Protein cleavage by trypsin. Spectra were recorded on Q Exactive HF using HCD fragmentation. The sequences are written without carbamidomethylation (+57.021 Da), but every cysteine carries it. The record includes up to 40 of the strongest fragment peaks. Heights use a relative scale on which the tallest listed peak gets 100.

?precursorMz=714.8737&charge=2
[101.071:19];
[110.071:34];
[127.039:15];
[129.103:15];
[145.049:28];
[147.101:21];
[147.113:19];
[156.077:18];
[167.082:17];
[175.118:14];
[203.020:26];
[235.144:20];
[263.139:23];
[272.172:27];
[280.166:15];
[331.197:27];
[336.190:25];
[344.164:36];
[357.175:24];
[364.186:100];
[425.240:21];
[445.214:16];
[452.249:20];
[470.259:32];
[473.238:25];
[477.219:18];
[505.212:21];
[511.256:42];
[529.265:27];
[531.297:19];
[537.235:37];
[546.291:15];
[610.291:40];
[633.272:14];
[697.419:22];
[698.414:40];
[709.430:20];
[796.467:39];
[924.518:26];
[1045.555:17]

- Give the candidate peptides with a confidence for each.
  [-17.0265]-QQQHQSPVLQPR (99%)

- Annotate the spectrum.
  175.118 = y1+, 272.172 = y2+, 709.430 = y6+, 796.467 = y7+, 924.518 = y8+, 531.297 = y9++, 505.212 = b4+, 633.272 = b5+, 477.219 = a4+, 101.071 = imm. Q, 110.071 = imm. H

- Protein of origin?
  Uncharacterized protein (CHLRE_11g479550v5, A0A2K3D8K9), residues 1271 to 1282.

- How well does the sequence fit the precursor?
  Theoretical m/z = 714.8708, thus error = +4.1 ppm.

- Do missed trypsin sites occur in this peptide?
  None were missed.